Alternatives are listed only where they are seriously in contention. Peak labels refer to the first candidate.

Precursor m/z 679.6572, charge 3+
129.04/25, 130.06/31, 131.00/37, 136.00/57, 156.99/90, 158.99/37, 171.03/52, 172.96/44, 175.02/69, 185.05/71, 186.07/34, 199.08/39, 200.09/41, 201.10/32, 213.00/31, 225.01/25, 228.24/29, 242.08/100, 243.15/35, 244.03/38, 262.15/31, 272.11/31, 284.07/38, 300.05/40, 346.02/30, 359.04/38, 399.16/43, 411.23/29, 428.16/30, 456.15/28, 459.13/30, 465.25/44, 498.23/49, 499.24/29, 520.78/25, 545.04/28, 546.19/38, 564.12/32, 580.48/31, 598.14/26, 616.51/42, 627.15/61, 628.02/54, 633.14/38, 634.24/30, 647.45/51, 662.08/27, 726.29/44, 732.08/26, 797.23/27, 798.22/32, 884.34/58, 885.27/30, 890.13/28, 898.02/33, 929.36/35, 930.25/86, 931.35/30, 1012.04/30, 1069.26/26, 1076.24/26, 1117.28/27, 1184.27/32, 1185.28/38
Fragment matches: [(156.99, "y1-H2O"), (175.02, "y1"), (225.01, "b2-NH3"), (242.08, "b2"), (262.15, "y2"), (399.16, "y3"), (411.23, "b4-NH3"), (428.16, "b4"), (498.23, "y4"), (627.15, "y5"), (726.29, "y6"), (732.08, "y13^2"), (797.23, "y7"), (884.34, "y8"), (885.27, "y8+i")]
Likeliest peptide: IQVSM(ox)MFDGQSAVEVHSR, probability 0.65; alternatively IQVSMM(ox)FDGQSAVEVHSR, probability 0.35
Too few site-determining ions to place the modification firmly.
Protein: Laminin subunit alpha-4 (LAMA4, Q16363)
Location: 832-849
Organism: Homo sapiens

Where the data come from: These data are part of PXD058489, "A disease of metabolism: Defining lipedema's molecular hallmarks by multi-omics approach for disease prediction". Source species: Homo sapiens. The sample: run type: fraction series; material: subcutaneous adipose tissue; fraction: gel slice 1. Protein digestion was performed with trypsin. The instrument was Orbitrap Fusion Lumos. Fragments were measured at unit resolution, so match them within 0.5 m/z.